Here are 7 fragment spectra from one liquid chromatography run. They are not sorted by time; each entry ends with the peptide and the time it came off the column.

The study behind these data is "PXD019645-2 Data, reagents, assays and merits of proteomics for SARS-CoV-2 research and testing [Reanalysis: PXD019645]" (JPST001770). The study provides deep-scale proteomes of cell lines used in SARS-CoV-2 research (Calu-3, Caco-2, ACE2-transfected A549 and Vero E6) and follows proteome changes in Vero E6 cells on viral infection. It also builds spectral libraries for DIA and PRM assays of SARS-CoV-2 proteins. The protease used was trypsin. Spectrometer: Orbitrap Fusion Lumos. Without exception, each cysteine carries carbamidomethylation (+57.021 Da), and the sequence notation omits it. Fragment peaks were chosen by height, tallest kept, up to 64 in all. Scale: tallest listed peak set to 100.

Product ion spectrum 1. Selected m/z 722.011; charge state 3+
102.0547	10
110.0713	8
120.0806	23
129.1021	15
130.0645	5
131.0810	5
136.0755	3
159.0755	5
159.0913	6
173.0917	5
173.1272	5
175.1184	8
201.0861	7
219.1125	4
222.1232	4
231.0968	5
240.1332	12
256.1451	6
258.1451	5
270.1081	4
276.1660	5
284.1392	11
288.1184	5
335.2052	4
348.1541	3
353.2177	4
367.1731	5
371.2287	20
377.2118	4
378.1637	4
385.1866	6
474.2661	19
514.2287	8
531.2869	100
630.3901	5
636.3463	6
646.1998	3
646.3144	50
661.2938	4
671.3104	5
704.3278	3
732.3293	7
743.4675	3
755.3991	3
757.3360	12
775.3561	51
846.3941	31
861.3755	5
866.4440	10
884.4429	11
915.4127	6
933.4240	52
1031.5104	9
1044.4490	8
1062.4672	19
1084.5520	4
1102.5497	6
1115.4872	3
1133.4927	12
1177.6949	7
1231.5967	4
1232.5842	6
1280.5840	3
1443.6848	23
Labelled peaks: y5 (531.2869) | y9 (933.4240) | y7 (775.3561) | y6 (646.3144) | y8 (846.3941) | imm. F (120.0806) | b3 (371.2287) | y4 (474.2661) | y10 (1062.4672) | b2-H2O (240.1332) | int PW (284.1392) | b7 (884.4429) | a1 (102.0547) | b7-H2O (866.4440) | b8 (1031.5104) | y10-H2O (1044.4490) | int PWTE (514.2287) | y1 (175.1184) | int AE (201.0861) | int PWTEFA (732.3293) | imm. W (159.0913) | b9 (1102.5497) | int PWT (385.1866) | y9-H2O (915.4127) | b5-H2O (636.3463) | int PW-CO (256.1451) | int SA-CO (131.0810) | int PWT-H2O (367.1731) | b2 (258.1451) | y2 (276.1660) | int SA (159.0755) | int AE-CO (173.0917) | int AES (288.1184) | int TE (231.0968) | b3-H2O (353.2177) | b10 (1231.5967) | int FA (219.1125) | y3 (377.2118) | int DGP (270.1081) | int TEF (378.1637) | b9-H2O (1084.5520) | int PWTEF (661.2938) | int EFA (348.1541) | y11-H2O (1115.4872)
Likeliest peptide: EKLPWTEFAESAEDGPTTR, probability 0.99
Eluted at 11.9 min

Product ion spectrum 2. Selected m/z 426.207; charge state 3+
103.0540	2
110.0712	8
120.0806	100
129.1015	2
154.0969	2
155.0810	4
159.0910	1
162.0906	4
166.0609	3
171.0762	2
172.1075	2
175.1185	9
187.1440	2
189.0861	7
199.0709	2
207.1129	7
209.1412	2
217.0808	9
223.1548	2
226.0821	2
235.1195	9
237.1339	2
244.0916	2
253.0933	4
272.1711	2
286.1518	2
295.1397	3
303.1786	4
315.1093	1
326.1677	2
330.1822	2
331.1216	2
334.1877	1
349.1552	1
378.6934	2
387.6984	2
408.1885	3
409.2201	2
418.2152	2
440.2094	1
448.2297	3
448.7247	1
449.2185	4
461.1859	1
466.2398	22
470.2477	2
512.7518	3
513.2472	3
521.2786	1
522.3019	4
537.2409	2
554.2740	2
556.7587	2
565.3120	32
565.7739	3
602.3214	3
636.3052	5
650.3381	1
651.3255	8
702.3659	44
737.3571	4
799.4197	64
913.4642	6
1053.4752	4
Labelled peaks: imm. F (120.0806) | y6 (799.4197) | y5 (702.3659) | y4 (565.3120) | y3 (466.2398) | y1 (175.1185) | int PH (235.1195) | int SE (217.0808) | imm. H (110.0712) | int SE-CO (189.0861) | a2 (207.1129) | y7 (913.4642) | y3-NH3 (449.2185) | y2 (303.1786) | y3-H2O (448.2297) | y8-NH3^2+ (513.2472) | y8-H2O^2+ (512.7518) | int EN-H2O (226.0821) | int HV (237.1339) | int HV-CO (209.1412) | y2-NH3 (286.1518) | int SE-H2O (199.0709) | int EN (244.0916) | int SEN (331.1216) | y9-NH3^2+ (556.7587) | y7-NH3^2+ (448.7247) | int PHV (334.1877)
Likeliest peptide: FSENPHVYQR, probability 0.99
Eluted at 5.3 min

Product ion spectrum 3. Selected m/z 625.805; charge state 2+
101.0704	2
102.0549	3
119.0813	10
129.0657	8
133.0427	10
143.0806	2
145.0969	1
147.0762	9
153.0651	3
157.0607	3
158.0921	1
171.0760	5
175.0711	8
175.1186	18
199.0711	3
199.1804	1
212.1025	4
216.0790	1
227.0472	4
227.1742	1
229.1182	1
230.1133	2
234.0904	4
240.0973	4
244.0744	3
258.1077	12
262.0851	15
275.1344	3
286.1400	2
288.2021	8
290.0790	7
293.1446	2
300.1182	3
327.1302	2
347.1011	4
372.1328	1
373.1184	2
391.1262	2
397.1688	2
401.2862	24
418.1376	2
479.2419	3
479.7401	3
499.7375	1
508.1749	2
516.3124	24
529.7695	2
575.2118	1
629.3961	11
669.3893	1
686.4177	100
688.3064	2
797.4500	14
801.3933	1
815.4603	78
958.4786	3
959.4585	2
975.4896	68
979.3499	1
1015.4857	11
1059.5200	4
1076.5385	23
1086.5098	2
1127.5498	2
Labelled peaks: y6 (686.4177) | y7 (815.4603) | y8 (975.4896) | y3 (401.2862) | y4 (516.3124) | y9 (1076.5385) | y1 (175.1186) | int TC (262.0851) | y7-H2O (797.4500) | b3-H2O (258.1077) | y5 (629.3961) | imm. C(cam) (133.0427) | a2 (147.0762) | y2 (288.2021) | b2 (175.0711) | int CE (290.0790) | y9-NH3 (1059.5200) | int CEG (347.1011) | int TC-CO (234.0904) | b2-H2O (157.0607) | imm. E (102.0549) | int TC-H2O (244.0744) | y8-NH3^2+ (479.7401) | y8-H2O^2+ (479.2419) | int GLD (286.1400) | y9-H2O^2+ (529.7695) | int TCE (391.1262) | b4-H2O (418.1376) | int TCE-H2O (373.1184) | y6-NH3 (669.3893) | y1-NH3 (158.0921) | int LL-CO (199.1804) | int LD (229.1182) | int LL (227.1742)
Likeliest peptide: SSTCEGLDLLR, probability 0.99
Eluted at 10.7 min

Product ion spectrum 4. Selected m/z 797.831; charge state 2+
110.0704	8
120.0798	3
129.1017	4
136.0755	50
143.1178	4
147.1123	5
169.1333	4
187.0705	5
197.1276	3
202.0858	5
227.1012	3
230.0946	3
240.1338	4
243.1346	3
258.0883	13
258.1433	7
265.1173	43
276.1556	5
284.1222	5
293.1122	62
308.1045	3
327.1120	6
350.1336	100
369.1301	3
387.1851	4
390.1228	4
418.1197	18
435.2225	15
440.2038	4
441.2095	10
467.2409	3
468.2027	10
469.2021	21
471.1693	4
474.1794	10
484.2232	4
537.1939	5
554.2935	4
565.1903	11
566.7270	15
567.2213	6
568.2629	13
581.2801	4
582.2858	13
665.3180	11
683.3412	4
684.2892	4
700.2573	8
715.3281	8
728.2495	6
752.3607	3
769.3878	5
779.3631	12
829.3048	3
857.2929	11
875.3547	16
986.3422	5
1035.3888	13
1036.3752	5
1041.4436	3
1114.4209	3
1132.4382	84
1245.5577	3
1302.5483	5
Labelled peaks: b3 (350.1336) | y8 (1132.4382) | b2 (293.1122) | imm. Y (136.0755) | a2 (265.1173) | int PCC (418.1197) | y6 (875.3547) | y8^2+ (566.7270) | y7 (1035.3888) | y4 (568.2629) | int PC (258.0883) | int PCCF (565.1903) | int PCCFYE (857.2929) | y5 (715.3281) | y2-H2O (258.1433) | int PCCFY (728.2495) | y10 (1302.5483) | y1 (147.1123) | int EG (187.0705) | y2 (276.1556) | y1-H2O (129.1017) | y3-H2O (387.1851) | int CFY (471.1693) | y8-H2O (1114.4209) | int PC-CO (230.0946) | imm. F (120.0798) | int CF (308.1045)
Likeliest peptide: YEGLPCCFYEEK, probability 0.99
Eluted at 10.9 min

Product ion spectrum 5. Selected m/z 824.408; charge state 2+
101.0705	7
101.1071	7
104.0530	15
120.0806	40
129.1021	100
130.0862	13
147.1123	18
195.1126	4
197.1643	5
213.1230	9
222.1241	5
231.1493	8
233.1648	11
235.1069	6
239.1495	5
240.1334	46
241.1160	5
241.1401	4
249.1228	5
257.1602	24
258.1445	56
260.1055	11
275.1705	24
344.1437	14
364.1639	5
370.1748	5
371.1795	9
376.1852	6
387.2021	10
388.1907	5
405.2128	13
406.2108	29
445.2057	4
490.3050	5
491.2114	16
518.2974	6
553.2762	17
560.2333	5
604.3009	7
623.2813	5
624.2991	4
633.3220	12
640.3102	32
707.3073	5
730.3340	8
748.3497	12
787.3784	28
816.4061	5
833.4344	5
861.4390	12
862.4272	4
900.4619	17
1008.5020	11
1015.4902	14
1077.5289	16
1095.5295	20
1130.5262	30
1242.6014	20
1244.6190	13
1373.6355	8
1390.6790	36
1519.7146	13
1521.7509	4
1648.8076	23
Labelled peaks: y1-H2O (129.1021) | b2 (258.1445) | b2-H2O (240.1334) | imm. F (120.0806) | y11 (1390.6790) | y5 (640.3102) | y9 (1130.5262) | y3 (406.2108) | y6 (787.3784) | y2 (275.1705) | y2-H2O (257.1602) | b9 (1095.5295) | b10 (1242.6014) | y1 (147.1123) | y7 (900.4619) | y4 (553.2762) | b9-H2O (1077.5289) | int FLDD (491.2114) | imm. M (104.0530) | int LDD (344.1437) | y8 (1015.4902) | b3 (405.2128) | y12 (1519.7146) | y1-NH3 (130.0862) | b5 (633.3220) | b7 (861.4390) | b6 (748.3497) | int MQ (260.1055) | b8 (1008.5020) | b3-H2O (387.2021) | b11 (1373.6355) | b6-H2O (730.3340) | imm. Q (101.0705) | a1 (101.1071) | int FS (235.1069) | int FLD (376.1852) | b4 (518.2974) | a7 (833.4344) | y5-NH3 (623.2813) | a4 (490.3050) | b2-NH3 (241.1160)
Likeliest peptide: KEFLDDLFSFMQK, probability 0.99
Eluted at 16.2 min

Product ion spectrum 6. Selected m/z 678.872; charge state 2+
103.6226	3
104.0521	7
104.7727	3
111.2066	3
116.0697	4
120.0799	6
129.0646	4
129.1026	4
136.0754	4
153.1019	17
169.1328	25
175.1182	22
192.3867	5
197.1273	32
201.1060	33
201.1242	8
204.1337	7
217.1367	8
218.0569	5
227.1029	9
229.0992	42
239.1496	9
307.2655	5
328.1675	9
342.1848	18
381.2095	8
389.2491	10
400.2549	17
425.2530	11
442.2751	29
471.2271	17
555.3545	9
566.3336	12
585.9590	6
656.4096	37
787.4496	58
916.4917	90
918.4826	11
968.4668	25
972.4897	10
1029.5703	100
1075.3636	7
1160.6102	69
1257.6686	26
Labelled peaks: y9 (1029.5703) | y8 (916.4917) | y10 (1160.6102) | y7 (787.4496) | int PM (229.0992) | y6 (656.4096) | int PM-CO (201.1060) | b2 (197.1273) | y4 (442.2751) | y11 (1257.6686) | a2 (169.1328) | y1 (175.1182) | int PML (342.1848) | int PMLE (471.2271) | y4-NH3 (425.2530) | y5 (555.3545) | b3 (328.1675) | imm. M (104.0521)
Likeliest peptide: VPMLEMTLPGLR, probability 0.99
Eluted at 15.3 min

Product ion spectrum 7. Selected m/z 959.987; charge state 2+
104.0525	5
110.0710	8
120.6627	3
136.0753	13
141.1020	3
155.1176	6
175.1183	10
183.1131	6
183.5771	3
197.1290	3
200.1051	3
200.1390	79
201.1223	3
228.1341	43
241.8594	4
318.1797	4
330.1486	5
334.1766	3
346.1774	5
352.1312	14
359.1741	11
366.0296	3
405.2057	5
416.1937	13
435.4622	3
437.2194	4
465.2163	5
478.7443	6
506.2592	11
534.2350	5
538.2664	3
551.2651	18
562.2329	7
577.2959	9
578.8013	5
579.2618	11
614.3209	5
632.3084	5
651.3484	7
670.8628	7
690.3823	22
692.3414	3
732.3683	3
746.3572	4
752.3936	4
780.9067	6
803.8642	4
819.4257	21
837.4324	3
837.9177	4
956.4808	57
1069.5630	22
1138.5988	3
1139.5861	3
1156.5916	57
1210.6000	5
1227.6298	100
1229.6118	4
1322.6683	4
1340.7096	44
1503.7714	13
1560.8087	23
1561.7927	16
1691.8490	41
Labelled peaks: y11 (1227.6298) | a2 (200.1390) | y8 (956.4808) | y10 (1156.5916) | y12 (1340.7096) | b2 (228.1341) | y15 (1691.8490) | y14 (1560.8087) | y9 (1069.5630) | y6 (690.3823) | y7 (819.4257) | a5 (551.2651) | int MGY (352.1312) | y13 (1503.7714) | b4 (416.1937) | imm. Y (136.0753) | b5 (579.2618) | b3 (359.1741) | y4 (506.2592) | y1 (175.1183) | y5 (577.2959) | imm. H (110.0710) | y12^2+ (670.8628) | b5-NH3 (562.2329) | y14^2+ (780.9067) | y8^2+ (478.7443) | int SL-H2O (183.1131) | y3 (405.2057) | y10^2+ (578.8013) | int IMGY (465.2163) | imm. M (104.0525) | y11-NH3 (1210.6000) | y11^2+ (614.3209) | y15-NH3^2+ (837.9177) | b11 (1229.6118) | b7-NH3 (746.3572) | y13^2+ (752.3936) | y10-NH3 (1139.5861) | b6 (692.3414) | int SL (201.1223) | y10-H2O (1138.5988) | y15-H2O^2+ (837.4324) | int GYI (334.1766)
Likeliest peptide: NIMGYIASLHELATTER, probability 0.99
Eluted at 14.3 min